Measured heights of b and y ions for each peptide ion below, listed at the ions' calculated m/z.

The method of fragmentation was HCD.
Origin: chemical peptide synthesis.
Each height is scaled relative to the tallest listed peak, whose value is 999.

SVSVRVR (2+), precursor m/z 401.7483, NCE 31
175.119 , 999 (y1)
187.108 , 433 (b2)
265.182 , 120 (y4^2)
274.187 , 91 (y2)
308.698 , 173 (y5^2)
358.232 , 142 (y6^2)
529.309 , 167 (b5)
616.389 , 255 (y5)
628.378 , 133 (b6)

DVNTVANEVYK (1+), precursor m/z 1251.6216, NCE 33
147.113 , 74 (y1)
215.103 , 130 (b2)
310.176 , 459 (y2)
329.146 , 262 (b3)
409.245 , 220 (y3)
430.193 , 999 (b4)
529.262 , 444 (b5)
538.287 , 361 (y4)
600.299 , 357 (b6)
652.330 , 639 (y5)
714.342 , 120 (b7)
723.367 , 918 (y6)
822.436 , 156 (y7)
843.384 , 969 (b8)
923.483 , 119 (y8)
942.453 , 120 (b9)
1037.526 , 144 (y9)
1136.595 , 75 (y10)

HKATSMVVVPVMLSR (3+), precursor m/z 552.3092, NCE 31
175.119 , 63 (y1)
262.151 , 13 (y2)
266.161 , 16 (b2)
328.663 , 19 (b6^2)
351.702 , 297 (y6^2)
375.235 , 27 (y3)
378.197 , 207 (b7^2)
401.236 , 44 (y7^2)
427.731 , 224 (b8^2)
438.246 , 12 (b4)
477.265 , 26 (b9^2)
506.276 , 120 (y4)
605.344 , 82 (y5)
656.318 , 69 (b6)
702.397 , 999 (y6)
755.387 , 235 (b7)
801.465 , 160 (y7)
854.455 , 242 (b8)
900.534 , 71 (y8)
953.524 , 58 (b9)
999.602 , 9 (y9)

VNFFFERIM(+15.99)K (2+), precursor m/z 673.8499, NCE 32
147.113 , 73 (y1)
214.119 , 999 (b2)
294.148 , 81 (y2)
361.187 , 328 (b3)
407.232 , 26 (y3)
420.226 , 25 (y6^2)
470.737 , 11 (b7^2)
493.760 , 84 (y7^2)
508.255 , 24 (b4)
563.333 , 103 (y4)
567.294 , 185 (y8^2)
600.797 , 6 (b9^2)
624.316 , 153 (y9^2)
692.376 , 164 (y5)
784.366 , 4 (b6)
839.444 , 480 (y6)
940.468 , 55 (b7)
986.513 , 405 (y7)
1053.552 , 37 (b8)
1133.581 , 231 (y8)
1200.587 , 18 (b9)
1247.624 , 45 (y9)

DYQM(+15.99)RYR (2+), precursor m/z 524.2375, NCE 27
175.119 , 82 (y1)
279.098 , 47 (b2)
338.182 , 38 (y2)
385.192 , 13 (y5^2)
407.156 , 15 (b3)
466.724 , 999 (y6^2)
710.293 , 34 (b5)
873.356 , 43 (b6)

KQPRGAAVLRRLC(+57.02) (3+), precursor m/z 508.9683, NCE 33
179.048 , 999 (y1)
257.161 , 68 (b2)
292.133 , 41 (y2)
404.743 , 24 (b8^2)
444.266 , 35 (y7^2)
448.234 , 43 (y3)
508.295 , 208 (y9^2)
539.336 , 19 (b10^2)
634.872 , 127 (y11^2)
709.410 , 22 (b7)

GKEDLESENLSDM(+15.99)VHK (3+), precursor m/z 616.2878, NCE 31
147.113 , 374 (y1)
186.124 , 373 (b2)
284.172 , 218 (y2)
315.166 , 129 (b3)
366.671 , 127 (y6^2)
383.240 , 84 (y3)
423.213 , 93 (y7^2)
430.193 , 85 (b4)
480.234 , 145 (y8^2)
501.722 , 63 (b9^2)
530.276 , 72 (y4)
543.277 , 210 (b5)
544.756 , 53 (y9^2)
645.302 , 308 (y5)
652.793 , 91 (y11^2)
672.320 , 266 (b6)
709.335 , 110 (y12^2)
732.334 , 999 (y6)
759.352 , 191 (b7)
766.849 , 136 (y13^2)
831.370 , 193 (y14^2)
845.419 , 188 (y7)
888.395 , 224 (b8)
959.461 , 205 (y8)
1002.437 , 287 (b9)

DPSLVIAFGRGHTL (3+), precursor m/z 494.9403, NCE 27
132.102 , 462 (y1)
213.087 , 416 (b2)
233.150 , 359 (y2)
300.119 , 320 (b3)
394.214 , 167 (y7^2)
413.203 , 87 (b4)
429.733 , 395 (y8^2)
486.275 , 926 (y9^2)
512.271 , 106 (b5)
535.809 , 999 (y10^2)
592.351 , 374 (y11^2)
635.867 , 790 (y12^2)
640.353 , 268 (y6)
676.359 , 341 (b13^2)
684.393 , 135 (y13^2)
787.421 , 291 (y7)
858.458 , 479 (y8)
971.542 , 232 (y9)
1070.611 , 54 (y10)

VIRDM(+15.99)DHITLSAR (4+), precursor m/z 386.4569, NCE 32
167.098 , 21 (y3^2)
175.119 , 464 (y1)
213.160 , 19 (b2)
246.156 , 237 (y2)
316.165 , 103 (b5^2)
333.188 , 552 (y3)
399.235 , 51 (y7^2)
442.208 , 276 (b7^2)
444.223 , 39 (y11^3)
446.272 , 394 (y4)
481.917 , 86 (y12^3)
484.288 , 29 (b4)
498.750 , 24 (b8^2)
547.320 , 999 (y5)
549.274 , 42 (b9^2)
660.404 , 241 (y6)
746.350 , 110 (b6)
883.409 , 70 (b7)